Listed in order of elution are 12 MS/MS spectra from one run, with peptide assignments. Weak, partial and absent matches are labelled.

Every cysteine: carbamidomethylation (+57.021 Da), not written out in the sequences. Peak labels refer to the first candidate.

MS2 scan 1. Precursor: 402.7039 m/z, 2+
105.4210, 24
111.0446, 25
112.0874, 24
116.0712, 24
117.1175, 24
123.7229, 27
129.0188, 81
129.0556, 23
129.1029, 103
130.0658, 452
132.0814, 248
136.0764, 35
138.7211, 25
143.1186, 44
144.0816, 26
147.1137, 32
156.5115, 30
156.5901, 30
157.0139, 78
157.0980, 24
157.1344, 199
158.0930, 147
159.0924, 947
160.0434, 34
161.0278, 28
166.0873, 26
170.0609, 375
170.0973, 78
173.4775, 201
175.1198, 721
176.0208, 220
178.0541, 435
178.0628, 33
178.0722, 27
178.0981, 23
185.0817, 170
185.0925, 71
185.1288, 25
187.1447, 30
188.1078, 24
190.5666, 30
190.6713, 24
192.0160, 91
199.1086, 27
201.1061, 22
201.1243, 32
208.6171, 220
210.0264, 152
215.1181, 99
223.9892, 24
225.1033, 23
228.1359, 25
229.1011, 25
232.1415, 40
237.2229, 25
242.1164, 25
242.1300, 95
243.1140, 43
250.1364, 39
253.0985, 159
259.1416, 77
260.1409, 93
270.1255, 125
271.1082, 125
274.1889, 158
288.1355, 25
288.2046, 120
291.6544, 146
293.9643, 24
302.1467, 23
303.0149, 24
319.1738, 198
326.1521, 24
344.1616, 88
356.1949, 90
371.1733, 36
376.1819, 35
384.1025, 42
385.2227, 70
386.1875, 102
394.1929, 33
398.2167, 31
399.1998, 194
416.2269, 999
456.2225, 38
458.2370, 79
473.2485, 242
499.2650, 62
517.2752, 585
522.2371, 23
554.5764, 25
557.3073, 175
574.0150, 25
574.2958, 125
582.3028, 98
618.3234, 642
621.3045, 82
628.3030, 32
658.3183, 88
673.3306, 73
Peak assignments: no assignments
Interpretation: no confident match

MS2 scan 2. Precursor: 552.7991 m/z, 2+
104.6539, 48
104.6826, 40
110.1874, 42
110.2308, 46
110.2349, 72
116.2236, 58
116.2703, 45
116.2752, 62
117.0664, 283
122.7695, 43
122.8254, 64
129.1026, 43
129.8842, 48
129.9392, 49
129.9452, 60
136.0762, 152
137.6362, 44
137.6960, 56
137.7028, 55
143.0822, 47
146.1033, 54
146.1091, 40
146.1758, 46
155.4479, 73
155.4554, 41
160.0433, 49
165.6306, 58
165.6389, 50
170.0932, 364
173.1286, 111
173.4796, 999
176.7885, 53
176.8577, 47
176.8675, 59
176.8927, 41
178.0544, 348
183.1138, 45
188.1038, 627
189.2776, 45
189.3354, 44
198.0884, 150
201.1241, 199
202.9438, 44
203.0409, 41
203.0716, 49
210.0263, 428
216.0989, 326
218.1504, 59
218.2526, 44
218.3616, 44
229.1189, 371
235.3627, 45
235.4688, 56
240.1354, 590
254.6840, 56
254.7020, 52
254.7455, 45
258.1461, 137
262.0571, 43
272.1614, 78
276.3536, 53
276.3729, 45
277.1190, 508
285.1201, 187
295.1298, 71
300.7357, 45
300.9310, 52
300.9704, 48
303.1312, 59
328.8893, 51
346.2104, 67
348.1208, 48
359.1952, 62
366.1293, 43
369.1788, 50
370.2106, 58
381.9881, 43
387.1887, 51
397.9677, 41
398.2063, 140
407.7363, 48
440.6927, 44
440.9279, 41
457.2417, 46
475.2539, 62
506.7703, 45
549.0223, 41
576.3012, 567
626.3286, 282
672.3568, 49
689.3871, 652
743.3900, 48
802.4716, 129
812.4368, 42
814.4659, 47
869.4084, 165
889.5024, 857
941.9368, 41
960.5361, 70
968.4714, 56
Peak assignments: no assignments
Interpretation: no reliable match

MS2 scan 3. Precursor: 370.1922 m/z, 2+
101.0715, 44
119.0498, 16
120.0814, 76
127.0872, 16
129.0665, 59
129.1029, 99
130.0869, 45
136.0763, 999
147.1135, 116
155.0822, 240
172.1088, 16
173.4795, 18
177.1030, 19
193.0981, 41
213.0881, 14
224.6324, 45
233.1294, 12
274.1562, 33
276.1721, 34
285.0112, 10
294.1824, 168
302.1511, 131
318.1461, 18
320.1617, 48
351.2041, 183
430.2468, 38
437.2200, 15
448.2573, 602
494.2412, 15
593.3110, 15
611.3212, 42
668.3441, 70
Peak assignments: 101.0715: a(2), 120.0814: imm(F), 127.0872: internal PG-CO, 129.0665: b(2), 129.1029: y(1)-H2O, 130.0869: y(1)-NH3, 136.0763: imm(Y), 147.1135: y(1), 155.0822: internal PG, 224.6324: y(4)^2, 276.1721: y(2)-H2O, 294.1824: y(2), 302.1511: internal PGF, 318.1461: internal GYP, 351.2041: y(3), 430.2468: y(4)-H2O, 448.2573: y(4), 611.3212: y(5), 668.3441: y(6)
Interpretation: AGYPGFK
Assignment confidence: 0.98
Order not shown by the fragments: none

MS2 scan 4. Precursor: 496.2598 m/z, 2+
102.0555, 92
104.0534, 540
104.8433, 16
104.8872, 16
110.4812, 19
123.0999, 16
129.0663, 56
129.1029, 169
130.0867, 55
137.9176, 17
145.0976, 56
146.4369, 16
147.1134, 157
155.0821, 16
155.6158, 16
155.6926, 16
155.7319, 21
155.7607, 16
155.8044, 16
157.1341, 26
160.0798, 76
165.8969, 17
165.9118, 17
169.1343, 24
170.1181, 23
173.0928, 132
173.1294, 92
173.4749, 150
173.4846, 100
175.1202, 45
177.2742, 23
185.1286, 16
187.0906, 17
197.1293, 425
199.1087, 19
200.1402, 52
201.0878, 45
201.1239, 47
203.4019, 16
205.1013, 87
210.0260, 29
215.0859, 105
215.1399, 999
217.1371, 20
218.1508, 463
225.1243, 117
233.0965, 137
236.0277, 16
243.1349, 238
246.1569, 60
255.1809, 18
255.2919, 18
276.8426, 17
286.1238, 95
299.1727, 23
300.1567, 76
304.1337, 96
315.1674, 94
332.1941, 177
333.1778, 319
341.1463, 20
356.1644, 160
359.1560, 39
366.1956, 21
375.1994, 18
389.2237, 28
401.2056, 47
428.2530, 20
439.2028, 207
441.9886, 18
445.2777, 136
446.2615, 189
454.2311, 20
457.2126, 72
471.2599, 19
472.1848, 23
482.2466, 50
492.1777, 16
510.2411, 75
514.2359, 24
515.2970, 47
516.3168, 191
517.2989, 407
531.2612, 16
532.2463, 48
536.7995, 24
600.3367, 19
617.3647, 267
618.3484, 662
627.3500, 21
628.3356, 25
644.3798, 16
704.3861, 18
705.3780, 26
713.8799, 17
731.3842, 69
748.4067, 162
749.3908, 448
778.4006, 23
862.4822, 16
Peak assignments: 102.0555: a(1), 104.0534: imm(M), 129.1029: y(1)-H2O, 130.0867: y(1)-NH3, 147.1134: y(1), 215.1399: a(2), 225.1243: b(2)-H2O, 243.1349: b(2), 341.1463: internal QTE-H2O, 356.1644: b(3)-H2O, 359.1560: internal QTE, 366.1956: y(6)-H2O^2, 375.1994: y(6)^2, 600.3367: y(5)-H2O, 618.3484: y(5), 731.3842: y(6)-H2O, 749.3908: y(6), 862.4822: y(7)
Interpretation: ELMIQTEK
Assignment confidence: 0.45
Likely also present: ELMTAINAK/2 at m/z 495.77, with 218.1508: y(2), 332.1941: y(3), 445.2777: y(4), 516.3168: y(5), 617.3647: y(6), 748.4067: y(7)

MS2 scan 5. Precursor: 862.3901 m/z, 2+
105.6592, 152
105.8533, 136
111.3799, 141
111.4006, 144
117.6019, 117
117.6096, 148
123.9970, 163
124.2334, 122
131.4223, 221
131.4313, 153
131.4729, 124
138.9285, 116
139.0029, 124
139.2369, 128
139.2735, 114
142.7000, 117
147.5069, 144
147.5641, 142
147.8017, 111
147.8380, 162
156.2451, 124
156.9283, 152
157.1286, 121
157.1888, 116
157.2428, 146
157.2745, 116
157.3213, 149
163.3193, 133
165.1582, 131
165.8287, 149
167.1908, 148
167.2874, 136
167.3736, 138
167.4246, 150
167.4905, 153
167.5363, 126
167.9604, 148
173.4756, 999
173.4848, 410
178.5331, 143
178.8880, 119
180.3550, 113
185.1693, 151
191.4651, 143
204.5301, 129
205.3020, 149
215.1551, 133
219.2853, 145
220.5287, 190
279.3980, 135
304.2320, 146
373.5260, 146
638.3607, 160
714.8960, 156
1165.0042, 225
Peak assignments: no assignments
Interpretation: no peptide assigned

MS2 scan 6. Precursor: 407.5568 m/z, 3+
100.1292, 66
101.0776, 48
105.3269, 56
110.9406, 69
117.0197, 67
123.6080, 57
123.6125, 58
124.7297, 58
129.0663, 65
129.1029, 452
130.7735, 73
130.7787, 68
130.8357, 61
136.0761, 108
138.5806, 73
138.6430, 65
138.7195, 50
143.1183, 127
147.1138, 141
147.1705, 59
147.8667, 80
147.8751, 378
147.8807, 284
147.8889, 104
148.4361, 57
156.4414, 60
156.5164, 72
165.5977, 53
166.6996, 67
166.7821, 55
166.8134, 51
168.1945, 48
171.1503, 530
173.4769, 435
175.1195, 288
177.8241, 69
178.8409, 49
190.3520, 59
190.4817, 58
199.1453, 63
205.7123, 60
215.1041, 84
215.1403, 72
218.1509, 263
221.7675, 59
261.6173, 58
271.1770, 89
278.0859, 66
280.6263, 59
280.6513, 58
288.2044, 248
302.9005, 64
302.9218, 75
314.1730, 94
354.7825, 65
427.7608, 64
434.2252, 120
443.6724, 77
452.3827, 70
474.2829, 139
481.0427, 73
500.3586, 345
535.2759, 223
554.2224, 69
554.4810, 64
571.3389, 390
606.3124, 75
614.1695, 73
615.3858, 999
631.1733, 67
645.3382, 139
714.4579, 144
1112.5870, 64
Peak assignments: 129.1029: y(1)-H2O, 147.1138: y(1), 218.1509: y(2), 434.2252: y(4), 535.2759: y(5), 606.3124: y(6)
Interpretation: LKEMIATSEAK
Assignment confidence: 0.90
Order not shown by the fragments: L1-I5, S8-E9

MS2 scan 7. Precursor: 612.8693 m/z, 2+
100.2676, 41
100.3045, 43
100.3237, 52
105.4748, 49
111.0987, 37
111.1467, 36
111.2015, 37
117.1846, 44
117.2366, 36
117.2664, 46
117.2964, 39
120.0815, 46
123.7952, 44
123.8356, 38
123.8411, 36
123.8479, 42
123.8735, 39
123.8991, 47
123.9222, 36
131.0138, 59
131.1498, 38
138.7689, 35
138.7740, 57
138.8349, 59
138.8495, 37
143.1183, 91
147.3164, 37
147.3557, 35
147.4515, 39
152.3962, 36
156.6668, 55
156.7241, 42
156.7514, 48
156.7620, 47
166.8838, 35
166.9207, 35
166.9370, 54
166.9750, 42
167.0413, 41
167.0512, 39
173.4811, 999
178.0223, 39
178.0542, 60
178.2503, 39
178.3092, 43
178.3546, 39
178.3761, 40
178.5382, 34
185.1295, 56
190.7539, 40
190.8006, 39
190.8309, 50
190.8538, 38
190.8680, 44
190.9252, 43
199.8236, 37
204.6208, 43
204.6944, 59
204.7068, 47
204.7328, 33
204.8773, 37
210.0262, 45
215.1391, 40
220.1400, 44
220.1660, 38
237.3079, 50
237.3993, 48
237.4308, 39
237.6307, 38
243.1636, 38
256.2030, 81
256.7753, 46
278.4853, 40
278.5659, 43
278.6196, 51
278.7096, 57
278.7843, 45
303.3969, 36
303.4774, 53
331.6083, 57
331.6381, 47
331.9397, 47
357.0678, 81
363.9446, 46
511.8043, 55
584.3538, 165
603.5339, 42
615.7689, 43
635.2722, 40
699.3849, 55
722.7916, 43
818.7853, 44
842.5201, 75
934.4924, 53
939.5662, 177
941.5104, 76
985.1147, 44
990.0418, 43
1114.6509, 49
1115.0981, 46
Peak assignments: 185.1295: b(2), 511.8043: y(10)-H2O^2, 842.5201: y(8), 939.5662: y(9)
Interpretation: LATPSLVSALPR
Assignment confidence: 0.30

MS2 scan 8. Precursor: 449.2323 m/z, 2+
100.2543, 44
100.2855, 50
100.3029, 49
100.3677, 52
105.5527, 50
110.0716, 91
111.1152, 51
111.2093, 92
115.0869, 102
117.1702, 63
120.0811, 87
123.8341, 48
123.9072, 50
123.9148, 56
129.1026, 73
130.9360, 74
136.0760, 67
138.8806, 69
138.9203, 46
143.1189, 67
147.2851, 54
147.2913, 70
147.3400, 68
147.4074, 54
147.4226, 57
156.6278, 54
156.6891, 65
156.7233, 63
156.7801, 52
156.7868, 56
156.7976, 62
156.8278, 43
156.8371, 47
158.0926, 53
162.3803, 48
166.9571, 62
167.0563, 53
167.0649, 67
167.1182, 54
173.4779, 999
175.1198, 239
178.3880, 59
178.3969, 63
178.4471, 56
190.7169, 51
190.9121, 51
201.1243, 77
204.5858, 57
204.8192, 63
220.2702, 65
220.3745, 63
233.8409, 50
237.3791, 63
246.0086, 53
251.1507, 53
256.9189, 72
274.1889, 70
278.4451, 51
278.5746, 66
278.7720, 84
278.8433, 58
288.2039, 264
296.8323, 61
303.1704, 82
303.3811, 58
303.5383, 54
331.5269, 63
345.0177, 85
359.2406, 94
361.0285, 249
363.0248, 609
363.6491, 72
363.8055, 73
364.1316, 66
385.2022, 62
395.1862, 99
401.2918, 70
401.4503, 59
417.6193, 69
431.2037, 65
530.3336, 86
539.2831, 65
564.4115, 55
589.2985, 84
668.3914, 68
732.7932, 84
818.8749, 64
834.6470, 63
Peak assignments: no assignments
Interpretation: unassigned

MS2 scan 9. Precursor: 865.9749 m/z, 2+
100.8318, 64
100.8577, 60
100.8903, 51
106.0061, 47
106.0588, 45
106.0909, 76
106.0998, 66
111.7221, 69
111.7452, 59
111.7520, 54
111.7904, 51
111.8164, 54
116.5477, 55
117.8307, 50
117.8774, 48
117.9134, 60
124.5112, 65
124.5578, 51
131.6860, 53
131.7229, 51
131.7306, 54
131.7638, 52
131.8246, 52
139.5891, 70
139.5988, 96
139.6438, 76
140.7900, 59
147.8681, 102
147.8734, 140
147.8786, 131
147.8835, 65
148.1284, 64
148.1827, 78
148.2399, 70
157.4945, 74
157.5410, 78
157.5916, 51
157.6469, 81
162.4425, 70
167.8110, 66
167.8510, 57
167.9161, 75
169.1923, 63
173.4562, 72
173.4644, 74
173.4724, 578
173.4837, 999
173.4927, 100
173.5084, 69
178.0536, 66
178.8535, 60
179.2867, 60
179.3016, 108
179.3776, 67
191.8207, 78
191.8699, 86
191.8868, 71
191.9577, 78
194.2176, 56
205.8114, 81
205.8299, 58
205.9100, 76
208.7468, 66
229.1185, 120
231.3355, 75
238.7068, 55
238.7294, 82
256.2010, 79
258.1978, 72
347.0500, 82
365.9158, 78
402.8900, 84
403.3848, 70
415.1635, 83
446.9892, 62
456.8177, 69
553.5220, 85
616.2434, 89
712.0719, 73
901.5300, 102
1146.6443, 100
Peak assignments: 229.1185: b(2), 901.5300: y(8), 1146.6443: y(11)
Interpretation: VEVVSAASSPLGQAIFR
Assignment confidence: 0.45

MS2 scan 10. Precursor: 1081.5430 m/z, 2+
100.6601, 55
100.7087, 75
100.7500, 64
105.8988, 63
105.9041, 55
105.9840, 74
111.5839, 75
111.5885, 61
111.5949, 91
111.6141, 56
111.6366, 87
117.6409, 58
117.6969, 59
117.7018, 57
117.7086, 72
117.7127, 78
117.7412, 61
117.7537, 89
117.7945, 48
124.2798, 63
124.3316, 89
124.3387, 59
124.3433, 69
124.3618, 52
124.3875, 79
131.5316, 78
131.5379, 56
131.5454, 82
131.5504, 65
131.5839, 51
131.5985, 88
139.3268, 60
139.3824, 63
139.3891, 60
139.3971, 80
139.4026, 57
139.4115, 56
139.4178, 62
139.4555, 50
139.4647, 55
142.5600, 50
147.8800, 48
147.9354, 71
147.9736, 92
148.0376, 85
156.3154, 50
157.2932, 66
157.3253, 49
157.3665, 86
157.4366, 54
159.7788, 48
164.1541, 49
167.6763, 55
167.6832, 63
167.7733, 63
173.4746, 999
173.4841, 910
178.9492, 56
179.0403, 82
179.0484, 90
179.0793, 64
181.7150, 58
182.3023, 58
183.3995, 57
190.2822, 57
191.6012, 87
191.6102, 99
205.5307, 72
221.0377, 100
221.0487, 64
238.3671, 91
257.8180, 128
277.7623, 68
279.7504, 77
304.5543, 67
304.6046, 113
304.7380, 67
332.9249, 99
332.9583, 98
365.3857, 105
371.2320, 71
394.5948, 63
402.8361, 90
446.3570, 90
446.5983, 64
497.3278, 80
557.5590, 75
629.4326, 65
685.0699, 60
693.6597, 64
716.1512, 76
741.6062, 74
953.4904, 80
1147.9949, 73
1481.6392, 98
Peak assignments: no assignments
Interpretation: none found

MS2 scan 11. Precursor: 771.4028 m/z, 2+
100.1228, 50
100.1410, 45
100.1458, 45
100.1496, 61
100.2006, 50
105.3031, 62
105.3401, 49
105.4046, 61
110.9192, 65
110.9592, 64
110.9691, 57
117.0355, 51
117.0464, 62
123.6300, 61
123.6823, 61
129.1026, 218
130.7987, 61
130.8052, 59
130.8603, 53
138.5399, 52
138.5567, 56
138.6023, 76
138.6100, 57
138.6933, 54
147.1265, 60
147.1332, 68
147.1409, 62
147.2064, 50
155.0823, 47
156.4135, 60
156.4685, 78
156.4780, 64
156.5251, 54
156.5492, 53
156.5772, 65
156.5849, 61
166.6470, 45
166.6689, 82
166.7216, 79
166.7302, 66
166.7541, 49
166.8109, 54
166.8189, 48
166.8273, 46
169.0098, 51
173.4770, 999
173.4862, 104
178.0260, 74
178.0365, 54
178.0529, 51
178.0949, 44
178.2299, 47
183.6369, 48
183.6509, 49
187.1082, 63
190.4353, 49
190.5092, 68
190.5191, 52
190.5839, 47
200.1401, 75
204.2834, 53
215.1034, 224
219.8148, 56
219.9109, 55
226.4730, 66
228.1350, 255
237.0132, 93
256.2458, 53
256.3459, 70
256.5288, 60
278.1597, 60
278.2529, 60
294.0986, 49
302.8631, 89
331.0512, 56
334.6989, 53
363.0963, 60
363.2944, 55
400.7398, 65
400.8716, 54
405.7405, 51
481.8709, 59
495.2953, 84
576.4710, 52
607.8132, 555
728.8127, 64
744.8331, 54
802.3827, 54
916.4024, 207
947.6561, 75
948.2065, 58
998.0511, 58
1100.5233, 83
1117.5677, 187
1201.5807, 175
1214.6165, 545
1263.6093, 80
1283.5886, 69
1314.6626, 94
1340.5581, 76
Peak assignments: 187.1082: a(2), 215.1034: b(2), 607.8132: y(10)^2, 1100.5233: y(9)-NH3, 1117.5677: y(9), 1214.6165: y(10)
Interpretation: DVLPGLESEWLQR
Assignment confidence: 0.45

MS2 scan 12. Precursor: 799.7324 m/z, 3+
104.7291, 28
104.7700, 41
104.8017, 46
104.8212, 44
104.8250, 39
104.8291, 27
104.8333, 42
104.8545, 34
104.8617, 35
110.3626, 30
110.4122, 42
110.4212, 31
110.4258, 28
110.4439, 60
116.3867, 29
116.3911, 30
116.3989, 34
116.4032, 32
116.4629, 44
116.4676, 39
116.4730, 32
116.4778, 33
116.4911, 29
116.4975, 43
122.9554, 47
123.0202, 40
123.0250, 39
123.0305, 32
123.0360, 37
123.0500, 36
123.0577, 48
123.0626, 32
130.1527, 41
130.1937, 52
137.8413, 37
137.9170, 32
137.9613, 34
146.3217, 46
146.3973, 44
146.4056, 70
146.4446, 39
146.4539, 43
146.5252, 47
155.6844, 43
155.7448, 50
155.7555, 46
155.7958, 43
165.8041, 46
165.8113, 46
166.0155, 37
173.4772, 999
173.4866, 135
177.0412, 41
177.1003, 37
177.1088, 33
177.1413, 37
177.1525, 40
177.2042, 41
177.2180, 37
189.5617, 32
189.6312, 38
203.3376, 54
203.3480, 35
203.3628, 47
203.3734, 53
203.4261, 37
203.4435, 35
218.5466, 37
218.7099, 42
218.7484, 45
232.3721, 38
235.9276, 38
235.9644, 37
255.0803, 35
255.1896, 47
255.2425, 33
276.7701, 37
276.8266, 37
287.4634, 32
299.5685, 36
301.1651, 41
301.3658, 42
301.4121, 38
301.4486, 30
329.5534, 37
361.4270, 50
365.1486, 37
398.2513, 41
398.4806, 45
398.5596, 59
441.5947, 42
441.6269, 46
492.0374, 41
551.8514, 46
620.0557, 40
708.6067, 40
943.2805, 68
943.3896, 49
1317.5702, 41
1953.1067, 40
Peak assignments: no assignments
Interpretation: not identified

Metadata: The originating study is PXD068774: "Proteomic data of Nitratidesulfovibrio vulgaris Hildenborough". Organism of origin: Nitratidesulfovibrio vulgaris str. Hildenborough. Proteolysis was carried out with trypsin. Precursors were fragmented using HCD; instrument: Orbitrap Fusion.